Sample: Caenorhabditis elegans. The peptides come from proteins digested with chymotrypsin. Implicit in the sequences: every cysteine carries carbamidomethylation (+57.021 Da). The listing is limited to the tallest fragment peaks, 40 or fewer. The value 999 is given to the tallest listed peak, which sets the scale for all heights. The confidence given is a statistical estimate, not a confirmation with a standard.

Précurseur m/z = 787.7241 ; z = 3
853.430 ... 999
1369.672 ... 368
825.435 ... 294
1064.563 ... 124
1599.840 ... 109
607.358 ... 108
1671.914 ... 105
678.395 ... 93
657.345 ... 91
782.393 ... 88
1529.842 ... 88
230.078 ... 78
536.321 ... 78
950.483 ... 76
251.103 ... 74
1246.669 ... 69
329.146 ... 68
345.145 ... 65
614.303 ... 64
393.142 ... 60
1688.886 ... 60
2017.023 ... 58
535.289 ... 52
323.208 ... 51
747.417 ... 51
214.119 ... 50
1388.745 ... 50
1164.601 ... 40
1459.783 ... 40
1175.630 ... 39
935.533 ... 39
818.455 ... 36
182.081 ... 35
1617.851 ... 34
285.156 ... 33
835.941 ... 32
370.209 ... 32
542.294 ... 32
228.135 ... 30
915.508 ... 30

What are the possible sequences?
RQQSGGAPAPPKAAAAASAVNDYY, confident

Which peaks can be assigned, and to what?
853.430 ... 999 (b9)
1369.672 ... 368 (n/a)
825.435 ... 294 (a9)
1064.563 ... 124 (n/a)
1599.840 ... 109 (b18-H2O)
607.358 ... 108 (n/a)
1671.914 ... 105 (n/a)
678.395 ... 93 (n/a)
657.345 ... 91 (n/a)
782.393 ... 88 (b8)
1529.842 ... 88 (n/a)
230.078 ... 78 (ND internal)
536.321 ... 78 (PPKAAA internal)
950.483 ... 76 (b10)
251.103 ... 74 (n/a)
1246.669 ... 69 (b13)
329.146 ... 68 (VND internal)
345.145 ... 65 (y2)
614.303 ... 64 (b6)
393.142 ... 60 (NDY internal)
1688.886 ... 60 (b19)
2017.023 ... 58 (b22)
535.289 ... 52 (n/a)
323.208 ... 51 (PPK internal)
747.417 ... 51 (n/a)
214.119 ... 50 (VN internal)
1388.745 ... 50 (b15)
1164.601 ... 40 (n/a)
1459.783 ... 40 (b16)
1175.630 ... 39 (b12)
935.533 ... 39 (n/a)
818.455 ... 36 (n/a)
182.081 ... 35 (y1)
1617.851 ... 34 (b18)
285.156 ... 33 (AVN internal)
835.941 ... 32 (b19-H2O(2+))
370.209 ... 32 (n/a)
542.294 ... 32 (n/a)
228.135 ... 30 (n/a)
915.508 ... 30 (n/a)

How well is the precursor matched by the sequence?
Taking 787.7243 as the calculated m/z, the error equals -0.2 ppm.

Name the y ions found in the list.
y1 and y2.

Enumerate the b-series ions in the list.
b6, b8, b9, b10, b12, b13, b15, b16, b18, b19 and b22.